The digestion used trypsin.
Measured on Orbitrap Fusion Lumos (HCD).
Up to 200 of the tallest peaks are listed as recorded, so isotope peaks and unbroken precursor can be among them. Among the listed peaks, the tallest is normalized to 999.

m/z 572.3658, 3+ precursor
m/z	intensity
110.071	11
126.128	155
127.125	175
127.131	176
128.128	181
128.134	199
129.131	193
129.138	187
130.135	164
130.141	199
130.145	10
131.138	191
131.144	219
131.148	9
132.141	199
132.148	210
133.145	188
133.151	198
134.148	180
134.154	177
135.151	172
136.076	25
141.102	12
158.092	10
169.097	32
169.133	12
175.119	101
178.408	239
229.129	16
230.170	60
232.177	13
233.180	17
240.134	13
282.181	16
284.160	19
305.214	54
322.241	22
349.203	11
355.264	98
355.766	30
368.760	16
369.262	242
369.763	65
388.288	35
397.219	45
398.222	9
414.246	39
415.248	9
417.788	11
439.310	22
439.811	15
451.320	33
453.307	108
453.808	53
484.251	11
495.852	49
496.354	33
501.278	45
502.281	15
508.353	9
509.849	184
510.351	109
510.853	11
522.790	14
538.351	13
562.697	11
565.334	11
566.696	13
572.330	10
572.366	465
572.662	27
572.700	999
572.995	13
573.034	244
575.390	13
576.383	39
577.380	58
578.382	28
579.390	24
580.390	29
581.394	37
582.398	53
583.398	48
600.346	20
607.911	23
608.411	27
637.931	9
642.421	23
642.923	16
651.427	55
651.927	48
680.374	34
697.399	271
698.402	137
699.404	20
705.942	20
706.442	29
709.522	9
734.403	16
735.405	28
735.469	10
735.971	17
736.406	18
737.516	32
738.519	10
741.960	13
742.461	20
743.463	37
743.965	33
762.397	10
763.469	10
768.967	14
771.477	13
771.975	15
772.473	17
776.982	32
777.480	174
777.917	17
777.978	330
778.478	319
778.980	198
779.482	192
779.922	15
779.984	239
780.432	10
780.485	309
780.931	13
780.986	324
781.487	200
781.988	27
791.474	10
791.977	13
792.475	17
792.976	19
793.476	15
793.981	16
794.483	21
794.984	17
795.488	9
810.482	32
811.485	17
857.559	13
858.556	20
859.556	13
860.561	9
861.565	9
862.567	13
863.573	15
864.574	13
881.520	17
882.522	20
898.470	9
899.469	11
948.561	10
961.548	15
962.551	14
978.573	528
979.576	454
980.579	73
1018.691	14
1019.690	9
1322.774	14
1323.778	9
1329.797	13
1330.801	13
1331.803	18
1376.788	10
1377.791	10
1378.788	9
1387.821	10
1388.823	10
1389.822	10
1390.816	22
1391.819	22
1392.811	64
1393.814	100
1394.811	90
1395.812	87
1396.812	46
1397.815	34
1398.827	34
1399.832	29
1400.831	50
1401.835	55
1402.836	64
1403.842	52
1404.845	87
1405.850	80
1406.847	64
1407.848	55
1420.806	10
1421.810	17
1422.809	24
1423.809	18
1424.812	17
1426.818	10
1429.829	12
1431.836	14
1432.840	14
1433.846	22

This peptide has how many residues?
Length: 11 residues.

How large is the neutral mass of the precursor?
First m/z − 1.00728, then × 3: 1714.076 Da.

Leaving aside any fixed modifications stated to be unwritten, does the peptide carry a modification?
Yes; a TMTpro tag on the N-terminus and a TMTpro tag on K1.

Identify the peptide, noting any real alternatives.
1. (tmtpro)-K(tmtpro)PALPVSPAAR, 99%

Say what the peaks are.
* 126.128 = reporter ion
* 127.125 = reporter ion
* 127.131 = reporter ion
* 128.128 = reporter ion
* 128.134 = reporter ion
* 129.131 = reporter ion
* 129.138 = reporter ion
* 130.135 = reporter ion
* 130.141 = reporter ion
* 130.145 = reporter ion
* 131.138 = reporter ion
* 131.144 = reporter ion
* 131.148 = reporter ion
* 132.141 = reporter ion
* 132.148 = reporter ion
* 133.145 = reporter ion
* 133.151 = reporter ion
* 134.148 = reporter ion
* 134.154 = reporter ion
* 135.151 = reporter ion
* 158.092 = y1-NH3+
* 175.119 = y1+
* 229.129 = y2-NH3+
* 240.134 = internal-PAA
* 282.181 = internal-PAL
* 284.160 = internal-PVS
* 305.214 = tag ion
* 349.203 = y7++
* 369.262 = b1++
* 369.763 = b1++ M+1
* 397.219 = y4-NH3+
* 398.222 = y4-NH3+ M+1
* 414.246 = y4+
* 415.248 = y4+ M+1
* 417.788 = b2++
* 453.307 = b3++
* 453.808 = b3++ M+1
* 484.251 = y5-NH3+
* 501.278 = y5+
* 502.281 = y5+ M+1
* 509.849 = b4++
* 510.351 = b4++ M+1
* 510.853 = b4++ M+2
* 565.334 = internal-PALPVS
* 566.696 = p-NH3+++
* 572.366 = p+++
* 600.346 = y6+
* 607.911 = b6++
* 608.411 = b6++ M+1
* 642.421 = b7-H2O++
* 642.923 = b7-H2O++ M+1
* 651.427 = b7++
* 651.927 = b7++ M+1
* 680.374 = y7-NH3+
* 697.399 = y7+
* 698.402 = y7+ M+1
* 699.404 = y7+ M+2
* 709.522 = a1+
* 735.469 = b9++
* 737.516 = b1+
* 738.519 = b1+ M+1
* 792.475 = y8-H2O+
* 793.476 = y8-H2O+ M+1
* 810.482 = y8+
* 811.485 = y8+ M+1
* 881.520 = y9+
* 961.548 = y10-NH3+
* 962.551 = y10-NH3+ M+1
* 978.573 = y10+
* 979.576 = y10+ M+1
* 980.579 = y10+ M+2
* 1018.691 = b4+
* 1019.690 = b4+ M+1

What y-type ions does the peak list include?
y1, y4, y5, y6, y7, y8, y9 and y10.

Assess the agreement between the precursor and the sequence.
The theoretical value, m/z 572.3656, yields a relative error of +0.3 ppm.

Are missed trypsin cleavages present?
None present.

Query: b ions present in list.
b1, b2, b3, b4, b6, b7 and b9.